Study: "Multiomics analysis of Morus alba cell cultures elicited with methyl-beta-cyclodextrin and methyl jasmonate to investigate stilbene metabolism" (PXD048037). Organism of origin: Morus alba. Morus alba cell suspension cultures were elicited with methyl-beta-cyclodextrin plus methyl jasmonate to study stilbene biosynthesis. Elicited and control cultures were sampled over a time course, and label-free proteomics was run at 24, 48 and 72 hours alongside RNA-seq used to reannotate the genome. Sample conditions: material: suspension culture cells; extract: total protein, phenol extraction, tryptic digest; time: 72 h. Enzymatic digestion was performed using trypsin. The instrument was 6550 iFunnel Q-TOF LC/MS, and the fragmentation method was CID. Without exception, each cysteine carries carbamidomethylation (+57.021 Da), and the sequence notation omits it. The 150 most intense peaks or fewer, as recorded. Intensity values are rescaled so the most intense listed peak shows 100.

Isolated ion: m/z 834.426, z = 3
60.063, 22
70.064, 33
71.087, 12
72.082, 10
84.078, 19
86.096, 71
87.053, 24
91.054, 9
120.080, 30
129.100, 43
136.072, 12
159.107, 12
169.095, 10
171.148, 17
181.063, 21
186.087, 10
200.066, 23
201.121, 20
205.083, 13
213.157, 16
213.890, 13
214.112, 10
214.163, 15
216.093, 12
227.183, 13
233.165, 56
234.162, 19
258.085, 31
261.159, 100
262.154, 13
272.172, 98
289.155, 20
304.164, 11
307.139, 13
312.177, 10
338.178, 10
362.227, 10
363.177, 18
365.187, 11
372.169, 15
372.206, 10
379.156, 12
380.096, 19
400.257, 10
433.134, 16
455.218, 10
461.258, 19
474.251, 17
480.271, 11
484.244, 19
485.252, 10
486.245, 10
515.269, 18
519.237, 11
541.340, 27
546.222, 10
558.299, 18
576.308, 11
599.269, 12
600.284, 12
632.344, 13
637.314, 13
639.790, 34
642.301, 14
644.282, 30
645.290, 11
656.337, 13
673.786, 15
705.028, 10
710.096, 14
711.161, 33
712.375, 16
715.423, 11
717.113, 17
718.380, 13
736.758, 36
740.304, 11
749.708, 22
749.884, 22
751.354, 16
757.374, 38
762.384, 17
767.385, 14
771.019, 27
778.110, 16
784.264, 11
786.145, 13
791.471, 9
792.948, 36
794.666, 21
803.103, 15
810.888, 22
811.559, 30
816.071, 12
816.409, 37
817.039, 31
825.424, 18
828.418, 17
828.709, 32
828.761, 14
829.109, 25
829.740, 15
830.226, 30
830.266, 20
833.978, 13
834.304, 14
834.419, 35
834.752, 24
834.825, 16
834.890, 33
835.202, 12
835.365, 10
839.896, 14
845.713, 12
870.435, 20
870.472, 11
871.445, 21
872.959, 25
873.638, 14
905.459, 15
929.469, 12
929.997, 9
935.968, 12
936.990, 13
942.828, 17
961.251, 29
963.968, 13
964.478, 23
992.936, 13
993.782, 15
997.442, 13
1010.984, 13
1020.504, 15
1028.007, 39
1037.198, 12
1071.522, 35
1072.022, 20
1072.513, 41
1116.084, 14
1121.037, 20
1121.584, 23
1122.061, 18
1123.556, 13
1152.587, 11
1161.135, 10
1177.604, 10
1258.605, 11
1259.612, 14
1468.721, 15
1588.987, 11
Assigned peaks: y2 at 272.172; y4 at 484.244; y5 at 644.282; y6 at 757.374; y7 at 870.435; y10 at 1258.605; y12 at 1468.721; y16++ at 963.968; y17++ at 1028.007; y18++ at 1071.522; y19++ at 1121.037; y20++ at 1177.604; b2 at 261.159; b6 at 632.344; b8 at 905.459; b14++ at 816.409; b15++ at 872.959; b5-NH3 at 558.299; b13-NH3++ at 751.354; a2 at 233.165; precursor-H2O+++ at 828.418; P immonium at 70.064; V immonium at 72.082; L/I immonium at 86.096; F immonium at 120.080; y5 M+1 at 645.290; y7 M+1 at 871.445; y16++ M+1 at 964.478; y18++ M+1 at 1072.022; y10 M+1 at 1259.612
Rank 1: FLVSQGCIKPLCDLLICPDPR - 0.99
Modified residues: only the fixed ones; Formula: C110H181N29O31S3; Calculated monoisotopic mass: 2500.2640 Da; Intensity explained: 30%; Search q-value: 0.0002; From protein: Importin subunit alpha (L484_006217, W9R5N1)